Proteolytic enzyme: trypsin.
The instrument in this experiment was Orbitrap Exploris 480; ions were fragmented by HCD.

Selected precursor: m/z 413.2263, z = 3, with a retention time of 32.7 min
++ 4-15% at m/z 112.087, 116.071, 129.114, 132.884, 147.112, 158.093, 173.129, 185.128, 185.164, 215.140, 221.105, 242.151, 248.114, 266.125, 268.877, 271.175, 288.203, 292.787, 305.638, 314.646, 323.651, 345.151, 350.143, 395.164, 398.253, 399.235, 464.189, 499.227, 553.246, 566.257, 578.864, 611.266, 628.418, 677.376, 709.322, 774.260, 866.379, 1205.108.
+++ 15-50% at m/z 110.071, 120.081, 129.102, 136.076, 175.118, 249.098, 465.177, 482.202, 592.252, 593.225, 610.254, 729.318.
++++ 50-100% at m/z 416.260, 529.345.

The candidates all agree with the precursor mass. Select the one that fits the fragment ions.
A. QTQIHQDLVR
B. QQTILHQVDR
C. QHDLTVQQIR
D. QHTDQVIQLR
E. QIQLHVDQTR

D, i.e. QHTDQVIQLR. b and y ions that find a matching peak: 1 for A, 1 for B, 4 for C, 10 for D and 2 for E.

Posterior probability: 99%
Peak identities:
| m/z | ion |
|---|---|
| 175.118 | y1 +R |
| 288.203 | y2 +L |
| 416.260 | y3 +Q |
| 529.345 | y4 +I |
| 628.418 | y5 +V |
| 266.125 | b2 +QH |
| 482.202 | b4 +TD |
| 610.254 | b5 +Q |
| 305.638 | b5^2 |
| 709.322 | b6 +V |
| 158.093 | y1-NH3 |
| 271.175 | y2-NH3 |
| 398.253 | y3-H2O |
| 399.235 | y3-NH3 |
| 248.114 | b2-H2O |
| 249.098 | b2-NH3 |
| 350.143 | b3-NH3 |
| 464.189 | b4-H2O |
| 465.177 | b4-NH3 |
| 592.252 | b5-H2O |
| 593.225 | b5-NH3 |
| 242.151 | internal-IQ |
| 110.071 | imm. H |
| 112.087 | imm. R-NH3 |
| 129.114 | imm. R |